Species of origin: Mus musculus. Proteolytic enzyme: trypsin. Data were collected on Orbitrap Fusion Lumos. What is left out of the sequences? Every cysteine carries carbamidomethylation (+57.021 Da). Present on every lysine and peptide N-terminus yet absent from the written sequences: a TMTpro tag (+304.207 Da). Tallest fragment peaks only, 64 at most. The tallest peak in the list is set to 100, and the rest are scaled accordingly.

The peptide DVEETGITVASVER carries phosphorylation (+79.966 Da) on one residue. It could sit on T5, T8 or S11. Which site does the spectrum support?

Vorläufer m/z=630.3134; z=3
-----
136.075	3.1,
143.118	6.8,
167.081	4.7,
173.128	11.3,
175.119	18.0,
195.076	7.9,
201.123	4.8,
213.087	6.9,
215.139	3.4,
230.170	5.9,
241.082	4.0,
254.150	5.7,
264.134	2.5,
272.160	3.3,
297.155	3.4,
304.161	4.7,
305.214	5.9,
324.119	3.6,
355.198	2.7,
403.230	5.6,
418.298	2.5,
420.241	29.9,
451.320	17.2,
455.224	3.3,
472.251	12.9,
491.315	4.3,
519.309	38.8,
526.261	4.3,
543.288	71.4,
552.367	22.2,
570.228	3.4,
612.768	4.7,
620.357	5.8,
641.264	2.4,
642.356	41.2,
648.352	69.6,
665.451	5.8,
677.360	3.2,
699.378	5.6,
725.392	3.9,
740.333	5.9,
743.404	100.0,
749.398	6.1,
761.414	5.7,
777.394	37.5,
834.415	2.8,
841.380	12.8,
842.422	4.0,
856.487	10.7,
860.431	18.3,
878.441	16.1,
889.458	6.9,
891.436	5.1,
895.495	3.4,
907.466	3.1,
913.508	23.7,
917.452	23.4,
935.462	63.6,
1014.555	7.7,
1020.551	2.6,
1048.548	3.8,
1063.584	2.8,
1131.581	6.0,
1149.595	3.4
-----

On the basis of y4 at 570.228, y6 at 740.333 and b8 at 1149.595, the site that fits is S11, not T8. When tested against y7 at 841.380, b5 at 878.441 and b6 at 935.462, the placement at S11 holds and the placement at T5 does not. The site of modification is S11; the peptide is DVEETGITVAS[Phospho]VER.

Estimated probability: 99%
Peak labels: 173.13 internal TV-CO, 175.12 y1, 201.12 internal TV, 215.14 internal IT, 254.15 internal TGI-H2O, 272.16 internal TGI, 304.16 y2, 305.21 intact tag, 403.23 y3, 420.24 b1, 472.25 y4-H3PO4, 491.32 a2, 519.31 b2, 543.29 y5-H3PO4, 570.23 y4, 620.36 a3, 641.26 y5, 642.36 y6-H3PO4, 648.35 b3, 740.33 y6, 743.40 y7-H3PO4, 749.40 a4, 777.39 b4, 841.38 y7, 856.49 y8-H3PO4, 860.43 b5-H2O, 878.44 b5, 907.47 a6, 913.51 y9-H3PO4, 917.45 b6-H2O, 935.46 b6, 1014.56 y10-H3PO4, 1020.55 a7, 1048.55 b7, 1131.58 b8-H2O, 1149.60 b8